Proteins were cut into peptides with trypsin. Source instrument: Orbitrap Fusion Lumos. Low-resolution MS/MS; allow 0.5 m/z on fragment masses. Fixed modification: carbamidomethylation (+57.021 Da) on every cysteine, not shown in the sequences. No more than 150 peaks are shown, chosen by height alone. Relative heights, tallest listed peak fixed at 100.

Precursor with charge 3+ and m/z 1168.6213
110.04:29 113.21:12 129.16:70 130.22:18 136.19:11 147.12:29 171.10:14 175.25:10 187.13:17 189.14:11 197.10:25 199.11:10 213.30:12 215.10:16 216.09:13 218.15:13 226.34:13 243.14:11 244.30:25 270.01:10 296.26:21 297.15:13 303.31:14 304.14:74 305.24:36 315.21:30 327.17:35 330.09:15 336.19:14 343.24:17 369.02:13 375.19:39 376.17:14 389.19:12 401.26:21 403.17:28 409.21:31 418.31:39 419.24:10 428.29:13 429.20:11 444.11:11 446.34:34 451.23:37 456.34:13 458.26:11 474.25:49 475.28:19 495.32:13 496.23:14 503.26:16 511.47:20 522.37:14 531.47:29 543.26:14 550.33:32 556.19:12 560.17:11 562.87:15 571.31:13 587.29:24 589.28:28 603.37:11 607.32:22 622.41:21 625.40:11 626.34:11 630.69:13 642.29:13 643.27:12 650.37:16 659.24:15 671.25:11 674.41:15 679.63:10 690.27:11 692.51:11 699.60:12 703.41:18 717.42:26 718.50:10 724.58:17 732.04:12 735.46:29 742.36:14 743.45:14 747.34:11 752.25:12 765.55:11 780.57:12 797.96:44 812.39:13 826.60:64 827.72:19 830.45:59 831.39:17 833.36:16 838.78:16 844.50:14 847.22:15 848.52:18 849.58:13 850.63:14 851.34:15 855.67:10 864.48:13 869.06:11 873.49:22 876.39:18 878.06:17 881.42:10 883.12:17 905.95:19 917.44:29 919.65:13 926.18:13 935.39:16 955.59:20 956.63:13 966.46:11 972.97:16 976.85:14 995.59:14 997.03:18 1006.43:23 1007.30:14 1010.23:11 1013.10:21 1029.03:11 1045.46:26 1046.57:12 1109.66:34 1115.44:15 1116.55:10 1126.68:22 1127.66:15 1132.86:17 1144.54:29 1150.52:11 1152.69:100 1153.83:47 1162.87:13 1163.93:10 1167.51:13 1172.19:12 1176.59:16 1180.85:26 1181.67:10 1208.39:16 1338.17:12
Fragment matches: 110.04 imm(H); 129.16 y1-18; 136.19 imm(Y); 147.12 y1; 171.10 b2-18; 189.14 b2; 218.15 y2; 304.14 b3; 305.24 y3; 375.19 a4; 401.26 y4-17; 403.17 b4; 418.31 y4; 419.24 y4 13C; 474.25 b5; 475.28 b5 13C; 531.47 y5; 589.28 b6; 717.42 b7; 718.50 b7 13C; 797.96 b15^2+; 812.39 b8-18; 826.60 y8; 827.72 y8 13C; 830.45 b8; 831.39 b8 13C; 917.44 b9; 955.59 y18^2+; 1013.10 y19^2+; 1045.46 b10; 1046.57 b10 13C; 1144.54 b11; 1152.69 y11; 1153.83 y11 13C; 1176.59 b22^2+; 1180.85 y22^2+
Sequence: GMDVADKISQVPTHDVGPYQNVPTKPVVILSAK (0.99)
Modifications: none; Elemental formula: C156H255N41O48S; Calculated monoisotopic mass: 3502.8494 Da; Mass error: -2.1 ppm; Bond coverage: 19 of 32; Precursor neutral mass: 3502.842 Da; Order not fixed by the main ion series: G1-M2, P12-H14, V16-V22, P23-K25, P26-V28